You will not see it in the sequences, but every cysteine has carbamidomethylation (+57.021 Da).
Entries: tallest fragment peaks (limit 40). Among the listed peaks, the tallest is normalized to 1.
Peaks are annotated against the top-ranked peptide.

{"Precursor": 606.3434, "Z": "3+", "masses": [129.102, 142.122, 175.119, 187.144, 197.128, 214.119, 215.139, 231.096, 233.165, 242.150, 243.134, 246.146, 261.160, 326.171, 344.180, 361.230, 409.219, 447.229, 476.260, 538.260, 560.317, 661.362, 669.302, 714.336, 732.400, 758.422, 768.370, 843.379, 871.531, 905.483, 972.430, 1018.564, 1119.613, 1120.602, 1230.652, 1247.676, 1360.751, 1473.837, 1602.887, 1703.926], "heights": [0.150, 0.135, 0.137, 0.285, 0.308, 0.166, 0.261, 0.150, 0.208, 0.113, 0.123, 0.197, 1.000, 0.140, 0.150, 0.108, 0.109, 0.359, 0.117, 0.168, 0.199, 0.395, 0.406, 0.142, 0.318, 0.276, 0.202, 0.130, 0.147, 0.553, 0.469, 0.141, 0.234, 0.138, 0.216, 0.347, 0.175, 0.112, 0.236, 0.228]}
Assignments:
| m/z | ion |
|---|---|
| 758.422 | y6 |
| 905.483 | y7 |
| 1018.564 | y8 |
| 1119.613 | y9 |
| 560.317 | y9^2 |
| 1247.676 | y10 |
| 1360.751 | y11 |
| 1473.837 | y12 |
| 1602.887 | y13 |
| 1703.926 | y14 |
| 215.139 | b2 |
| 344.180 | b3 |
| 129.102 | y1-H2O |
| 1230.652 | y10-NH3 |
| 197.128 | b2-H2O |
| 326.171 | b3-H2O |
| 187.144 | a2 |
| 231.096 | int(TE) |
| 233.165 | int(IF-CO) |
| 242.150 | int(IQ) |
| 243.134 | int(EL) |
| 261.160 | int(IF) |
Best candidate: LTELIQTIFTEQRPK [0.99]
Molecular formula: C82H137N21O25; Calculated monoisotopic mass: 1816.0094 Da; Share of listed intensity explained: 59%; Bond coverage: 9 of 14; Protein: Vitellogenin (NEMVEDRAFT_v1g205229, A7S177); Location: 425-439; Organism: Nematostella vectensis; Neutral mass: 1816.008 Da; Specificity: one end was not made by the enzyme; Order not shown by the fragments: T10-K15

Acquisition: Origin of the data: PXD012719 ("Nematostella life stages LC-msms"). The analysed material came from Nematostella vectensis. The enzyme used for digestion was trypsin. Spectrometer: Q Exactive. Charge deconvolution was applied to those fragments whose charge was readable.